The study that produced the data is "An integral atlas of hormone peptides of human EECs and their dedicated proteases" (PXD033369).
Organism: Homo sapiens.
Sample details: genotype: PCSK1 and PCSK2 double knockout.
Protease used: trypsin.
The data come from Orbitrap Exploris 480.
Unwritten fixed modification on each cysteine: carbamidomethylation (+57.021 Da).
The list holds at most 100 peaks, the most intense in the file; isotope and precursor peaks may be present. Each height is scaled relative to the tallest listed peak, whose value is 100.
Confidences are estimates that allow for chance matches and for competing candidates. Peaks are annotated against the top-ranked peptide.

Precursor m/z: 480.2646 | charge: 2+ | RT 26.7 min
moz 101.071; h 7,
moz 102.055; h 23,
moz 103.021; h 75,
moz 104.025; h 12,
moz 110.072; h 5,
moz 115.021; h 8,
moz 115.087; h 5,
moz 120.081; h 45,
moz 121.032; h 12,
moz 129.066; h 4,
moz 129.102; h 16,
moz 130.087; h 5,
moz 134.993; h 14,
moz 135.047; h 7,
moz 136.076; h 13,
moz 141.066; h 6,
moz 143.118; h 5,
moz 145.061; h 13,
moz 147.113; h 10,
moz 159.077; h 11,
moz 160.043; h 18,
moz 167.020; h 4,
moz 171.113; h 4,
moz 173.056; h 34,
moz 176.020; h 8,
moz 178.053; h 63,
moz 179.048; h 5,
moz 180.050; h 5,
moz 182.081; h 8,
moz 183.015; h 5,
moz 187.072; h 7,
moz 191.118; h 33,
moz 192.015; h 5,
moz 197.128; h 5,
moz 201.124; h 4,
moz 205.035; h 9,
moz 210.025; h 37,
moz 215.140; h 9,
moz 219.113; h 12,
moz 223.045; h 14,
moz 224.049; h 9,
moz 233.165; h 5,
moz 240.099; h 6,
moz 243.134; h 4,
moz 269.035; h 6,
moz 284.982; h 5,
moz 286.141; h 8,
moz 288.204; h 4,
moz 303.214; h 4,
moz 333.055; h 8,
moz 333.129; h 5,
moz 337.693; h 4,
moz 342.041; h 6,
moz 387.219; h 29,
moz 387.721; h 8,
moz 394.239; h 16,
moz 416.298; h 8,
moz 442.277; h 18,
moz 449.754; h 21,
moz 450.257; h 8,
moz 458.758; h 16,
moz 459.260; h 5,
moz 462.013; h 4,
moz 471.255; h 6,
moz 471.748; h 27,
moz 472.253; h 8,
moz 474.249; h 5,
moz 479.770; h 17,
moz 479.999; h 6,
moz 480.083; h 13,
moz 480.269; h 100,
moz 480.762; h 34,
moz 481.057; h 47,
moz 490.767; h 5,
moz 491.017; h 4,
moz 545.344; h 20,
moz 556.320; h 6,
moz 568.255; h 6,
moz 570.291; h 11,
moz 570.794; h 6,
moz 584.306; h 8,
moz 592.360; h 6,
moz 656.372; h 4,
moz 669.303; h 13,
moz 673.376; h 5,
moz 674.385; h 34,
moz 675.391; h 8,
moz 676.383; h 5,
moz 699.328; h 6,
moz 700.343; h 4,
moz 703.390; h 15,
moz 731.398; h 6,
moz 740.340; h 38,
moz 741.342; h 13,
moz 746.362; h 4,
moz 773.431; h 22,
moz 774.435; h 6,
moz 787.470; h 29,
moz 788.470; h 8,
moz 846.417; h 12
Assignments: 147.113 = y(1) +K | 303.214 = y(2) +R | 416.298 = y(3) +I | 545.344 = y(4) +E | 674.385 = y(5) +E | 337.693 = y(5)^2 | 787.470 = y(6) +L | 394.239 = y(6)^2 | 173.056 = b(1) +[Carbamyl]-E | 286.141 = b(2) +L | 129.102 = y(1)-H2O | 130.087 = y(1)-NH3 | 656.372 = y(5)-H2O | 145.061 = a(1) | 471.255 = precursor-H2O^2 | 471.748 = precursor-NH3^2 | 102.055 = immonium E | 472.253 = precursor-NH3^2 iso1 | 675.391 = y(5) iso1 | 788.470 = y(6) iso1
Peptide call: [Carbamyl]-ELEEIRK [highly likely, 90%]
Theoretical neutral mass: 958.5084 Da; Precursor error: +6.5 ppm; Intensity explained: 21%; Bond coverage: 6 of 6; Residues whose order the peaks leave open: none